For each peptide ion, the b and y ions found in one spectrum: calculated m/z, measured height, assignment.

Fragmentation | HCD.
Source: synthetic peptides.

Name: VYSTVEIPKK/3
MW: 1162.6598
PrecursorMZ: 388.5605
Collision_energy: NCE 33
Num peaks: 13
147.113 12 y1
186.634 1 y3²⁺
263.139 7 b2
275.208 14 y2
350.171 1 b3
357.231 3 y6²⁺
372.261 100 y3
451.271 2 y8²⁺
485.345 19 y4
614.387 20 y5
713.456 15 y6
814.503 6 y7
901.535 6 y8

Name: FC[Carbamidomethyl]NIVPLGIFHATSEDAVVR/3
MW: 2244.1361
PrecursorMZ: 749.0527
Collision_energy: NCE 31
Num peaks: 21
175.119 8 y1
308.106 28 b2
422.149 20 b3
444.293 12 y4
535.233 9 b4
542.773 5 y10²⁺
559.320 2 y5
616.307 2 y11²⁺
701.360 16 y13²⁺
757.902 7 y14²⁺
775.394 2 y7
806.428 100 y15²⁺
855.962 29 y16²⁺
876.442 15 y8
912.504 2 y17²⁺
947.479 19 y9
969.526 7 y18²⁺
1084.538 22 y10
1231.607 20 y11
1401.712 6 y13
1611.849 13 y15

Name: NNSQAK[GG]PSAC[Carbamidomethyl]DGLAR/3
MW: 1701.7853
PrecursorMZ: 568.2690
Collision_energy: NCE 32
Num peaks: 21
175.119 4 y1
229.093 18 b2
246.156 3 y2
316.125 5 b3
346.163 3 y6²⁺
359.240 2 y3
416.262 22 y4
444.184 2 b4
473.724 30 y9²⁺
515.221 6 b5
531.289 18 y5
594.793 14 y10²⁺
630.312 2 y11²⁺
691.319 24 y6
737.857 2 y13²⁺
757.359 3 b6
762.356 18 y7
849.388 21 y8
946.441 100 y9
1188.579 2 y10
1259.616 2 y11